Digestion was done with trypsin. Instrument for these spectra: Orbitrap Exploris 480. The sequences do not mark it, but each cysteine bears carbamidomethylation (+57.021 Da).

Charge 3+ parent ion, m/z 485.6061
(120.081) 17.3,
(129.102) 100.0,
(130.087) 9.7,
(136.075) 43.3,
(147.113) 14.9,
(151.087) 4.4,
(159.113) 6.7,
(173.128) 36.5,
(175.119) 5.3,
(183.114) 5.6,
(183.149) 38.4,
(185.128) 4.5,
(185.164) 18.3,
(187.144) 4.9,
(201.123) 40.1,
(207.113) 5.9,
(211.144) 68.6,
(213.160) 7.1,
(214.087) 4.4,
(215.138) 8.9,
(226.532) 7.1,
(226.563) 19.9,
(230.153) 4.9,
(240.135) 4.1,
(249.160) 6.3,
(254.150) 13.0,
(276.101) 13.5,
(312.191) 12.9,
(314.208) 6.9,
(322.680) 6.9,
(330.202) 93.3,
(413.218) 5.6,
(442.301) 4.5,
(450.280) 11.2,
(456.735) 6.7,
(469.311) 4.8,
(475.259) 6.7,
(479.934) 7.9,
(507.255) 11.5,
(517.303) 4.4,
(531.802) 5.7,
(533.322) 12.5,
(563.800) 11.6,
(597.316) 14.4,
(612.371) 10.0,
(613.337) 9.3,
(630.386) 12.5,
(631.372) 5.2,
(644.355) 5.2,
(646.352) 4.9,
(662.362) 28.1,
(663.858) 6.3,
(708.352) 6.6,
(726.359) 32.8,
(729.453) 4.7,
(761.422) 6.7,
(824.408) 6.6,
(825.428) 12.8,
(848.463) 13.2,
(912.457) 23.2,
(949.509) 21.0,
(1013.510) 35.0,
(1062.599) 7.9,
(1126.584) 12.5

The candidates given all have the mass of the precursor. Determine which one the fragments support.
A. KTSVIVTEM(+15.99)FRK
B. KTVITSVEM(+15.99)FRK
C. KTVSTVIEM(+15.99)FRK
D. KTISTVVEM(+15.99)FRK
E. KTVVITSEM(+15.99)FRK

B = KTVITSVEM(+15.99)FRK.

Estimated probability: 0.99
Ions assigned: 120.081 imm F, 129.102 y1-H2O, 130.087 y1-NH3, 147.113 y1, 230.153 b2, 312.191 b3-NH3, 314.208 TVI internal, 413.218 y6++, 442.301 b4, 450.280 y3, 456.735 y7++, 475.259 y8-CH4SO++, 479.934 prec-NH3+++, 507.255 y8++, 531.802 y9-CH4SO++, 533.322 y4-CH4SO, 563.800 y9++, 597.316 y4, 612.371 b6-H2O, 613.337 y10++, 630.386 b6, 662.362 y5-CH4SO, 663.858 y11++, 708.352 y5-H2O, 726.359 y5, 729.453 b7, 825.428 y6, 848.463 y7-CH4SO, 912.457 y7, 949.509 y8-CH4SO, 1013.510 y8, 1062.599 y9-CH4SO, 1126.584 y9